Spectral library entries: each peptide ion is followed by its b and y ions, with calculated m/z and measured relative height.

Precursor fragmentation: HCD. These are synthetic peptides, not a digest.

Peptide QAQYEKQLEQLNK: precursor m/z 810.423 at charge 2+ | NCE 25
• 261.156[100] y2
• 328.162[67] b3
• 374.240[33] y3
• 502.298[33] y4
• 710.875[67] y11++
• 746.394[67] y12++
• 872.484[33] y7
• 1000.579[67] y8
• 1118.548[33] b9
• 1129.621[67] y9
• 1292.684[67] y10

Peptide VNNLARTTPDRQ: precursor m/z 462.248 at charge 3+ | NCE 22
• 214.119[18] b2
• 258.132[10] y4++
• 303.178[2] y2
• 328.162[6] b3
• 334.696[1] b6++
• 385.219[1] b7++
• 435.743[8] b8++
• 437.230[3] y7++
• 441.246[3] b4
• 472.749[30] y8++
• 515.257[45] y4
• 529.291[18] y9++
• 586.313[98] y10++
• 643.334[100] y11++
• 717.353[2] y6
• 870.479[3] b8

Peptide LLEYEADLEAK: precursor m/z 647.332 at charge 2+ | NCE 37
• 147.113[20] y1
• 218.150[64] y2
• 227.175[100] b2
• 347.193[34] y3
• 356.218[14] b3
• 460.277[50] y4
• 575.304[30] y5
• 646.341[53] y6
• 775.383[37] y7
• 938.447[42] y8
• 1067.489[38] y9
• 1180.573[4] y10

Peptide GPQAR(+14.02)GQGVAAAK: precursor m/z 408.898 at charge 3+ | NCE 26
• 147.113[8] y1
• 155.081[13] b2
• 218.150[7] y2
• 262.651[2] b5++
• 283.140[3] b3
• 289.187[4] y3
• 355.191[1] b7++
• 360.224[8] y4
• 383.701[1] b8++
• 436.259[8] y9++
• 459.293[1] y5
• 468.754[2] b10++
• 471.778[63] y10++
• 516.314[6] y6
• 535.807[100] y11++
• 584.333[3] y12++
• 701.394[3] y8
• 766.395[1] b8

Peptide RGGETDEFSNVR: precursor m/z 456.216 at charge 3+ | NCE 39
• 175.119[56] y1
• 271.151[15] b3
• 274.187[12] y2
• 388.230[21] y3
• 400.194[33] b4
• 475.262[94] y4
• 484.228[4] y8++
• 501.242[13] b5
• 616.269[100] b6
• 622.331[43] y5
• 745.311[26] b7
• 751.373[9] y6
• 866.400[1] y7

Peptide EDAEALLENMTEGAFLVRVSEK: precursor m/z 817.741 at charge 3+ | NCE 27
• 147.113[3] y1
• 245.077[11] b2
• 276.155[2] y2
• 316.114[11] b3
• 363.187[2] y3
• 445.157[8] b4
• 462.256[3] y4
• 516.194[11] b5
• 617.843[3] y11++
• 618.357[6] y5
• 629.278[11] b6
• 668.367[8] y12++
• 717.425[5] y6
• 733.887[4] y13++
• 742.362[4] b7
• 790.909[29] y14++
• 830.509[3] y7
• 855.430[67] y15++
• 911.972[100] y16++
• 968.514[62] y17++
• 977.578[6] y8
• 1004.033[57] y18++
• 1048.615[2] y9
• 1068.554[18] y19++
• 1104.073[12] y20++
• 1105.636[11] y10
• 1161.586[2] y21++
• 1234.679[7] y11
• 1335.727[7] y12
• 1466.767[2] y13
• 1580.810[3] y14

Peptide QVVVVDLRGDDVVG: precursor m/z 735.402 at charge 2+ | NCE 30
• 175.108[27] y2
• 228.134[74] b2
• 327.203[45] b3
• 426.271[8] b4
• 598.817[8] b11++
• 717.353[5] y7
• 830.437[51] y8
• 945.464[44] y9
• 1044.532[65] y10
• 1143.600[84] y11
• 1196.627[13] b11
• 1242.669[100] y12
• 1295.695[11] b12

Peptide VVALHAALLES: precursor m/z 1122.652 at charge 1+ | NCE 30
• 199.144[4] b2
• 270.181[19] b3
• 383.265[7] b4
• 520.324[50] b5
• 591.361[82] b6
• 662.398[100] b7
• 740.394[16] y7
• 775.482[75] b8
• 853.478[3] y8
• 888.567[30] b9
• 924.515[3] y9
• 1017.609[22] b10

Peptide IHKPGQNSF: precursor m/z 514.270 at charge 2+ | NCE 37
• 166.086[36] y1
• 251.150[100] b2
• 253.118[32] y2
• 267.163[4] b5++
• 331.193[3] b6++
• 367.161[7] y3
• 379.245[10] b3
• 388.214[2] b7++
• 431.730[4] b8++
• 457.728[51] y8++
• 495.220[2] y4
• 552.241[2] y5
• 649.294[60] y6
• 661.378[7] b6
• 775.421[4] b7
• 777.389[61] y7
• 914.448[9] y8